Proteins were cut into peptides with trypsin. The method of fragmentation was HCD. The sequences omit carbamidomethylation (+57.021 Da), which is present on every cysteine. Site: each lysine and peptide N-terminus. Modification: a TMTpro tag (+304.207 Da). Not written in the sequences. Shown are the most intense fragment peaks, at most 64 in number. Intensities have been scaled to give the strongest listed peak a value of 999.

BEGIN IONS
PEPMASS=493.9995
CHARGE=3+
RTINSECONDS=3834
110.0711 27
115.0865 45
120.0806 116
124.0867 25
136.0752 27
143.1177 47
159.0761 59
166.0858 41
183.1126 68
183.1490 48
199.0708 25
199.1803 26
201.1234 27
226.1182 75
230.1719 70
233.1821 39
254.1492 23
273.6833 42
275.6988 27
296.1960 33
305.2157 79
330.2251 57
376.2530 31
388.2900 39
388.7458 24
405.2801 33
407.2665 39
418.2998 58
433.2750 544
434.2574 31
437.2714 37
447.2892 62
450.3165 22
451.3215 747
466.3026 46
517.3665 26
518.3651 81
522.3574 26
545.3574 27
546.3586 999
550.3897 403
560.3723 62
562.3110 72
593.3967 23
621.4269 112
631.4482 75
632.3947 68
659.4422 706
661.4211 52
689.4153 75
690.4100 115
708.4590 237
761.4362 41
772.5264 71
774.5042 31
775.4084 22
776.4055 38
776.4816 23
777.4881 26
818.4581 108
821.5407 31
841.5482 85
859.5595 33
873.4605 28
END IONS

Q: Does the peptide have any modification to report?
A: No, nothing to report.

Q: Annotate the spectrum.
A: y1+ at 451.3215, y2+ at 550.3897, y2++ at 275.6988, y3+ at 621.4269, y4+ at 708.4590, y5+ at 821.5407, b1+ at 433.2750, b2+ at 546.3586, b3+ at 659.4422, b4+ at 772.5264, b5+ at 859.5595, b5-H2O+ at 841.5482, a1+ at 405.2801, a2+ at 518.3651, a3+ at 631.4482, internal SA at 159.0761, internal IS-H2O at 183.1126, internal IS at 201.1234, intact tag at 305.2157

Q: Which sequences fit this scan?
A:
* QLLISAVK [probable]

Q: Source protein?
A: Ribonuclease P protein subunit p14 (RPP14, O95059), residues 42 to 49.

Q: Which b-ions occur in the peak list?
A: b1, b2, b3, b4 and b5.

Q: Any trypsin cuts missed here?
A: None were missed.

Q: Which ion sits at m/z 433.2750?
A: You are looking at b1+ at m/z 433.2750, which corresponds to the first residue (Q), charge 1+.